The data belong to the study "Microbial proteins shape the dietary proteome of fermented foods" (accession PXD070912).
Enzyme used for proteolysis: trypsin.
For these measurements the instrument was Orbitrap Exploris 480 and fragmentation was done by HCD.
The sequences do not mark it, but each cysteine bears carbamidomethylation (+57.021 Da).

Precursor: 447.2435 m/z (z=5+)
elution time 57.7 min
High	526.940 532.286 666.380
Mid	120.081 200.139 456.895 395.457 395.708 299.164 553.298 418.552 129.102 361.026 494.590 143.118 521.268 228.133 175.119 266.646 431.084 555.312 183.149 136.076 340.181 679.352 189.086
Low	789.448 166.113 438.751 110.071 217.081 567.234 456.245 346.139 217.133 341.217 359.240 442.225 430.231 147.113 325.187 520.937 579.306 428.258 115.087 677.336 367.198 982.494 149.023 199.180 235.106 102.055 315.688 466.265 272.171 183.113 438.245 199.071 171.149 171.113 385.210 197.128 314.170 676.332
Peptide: VVDALGVPIDGRGALSDHERR 99%
Calculated monoisotopic mass: 2231.1771 Da | Precursor mass error: +1.8 ppm | Explained intensity: 32% | Observed mass: 2231.181 Da | Residues the ladder does not order: V1-D3, L5-G6, G11-D17, H18-E19
Identified fragments: immonium E at 102.055, immonium H at 110.071, y2^2 at 166.113, a2 at 171.149, y1 at 175.119, y4^2 at 299.164, b3 at 314.170, internal ALGV at 341.217, b4-H2O at 367.198, b4 at 385.210, y11^3 at 418.552, y12^3 at 456.895, y13^3 at 494.590, y14^3 at 526.940, b6 at 555.312, y4-H2O at 579.306, y12-NH3^2 at 676.332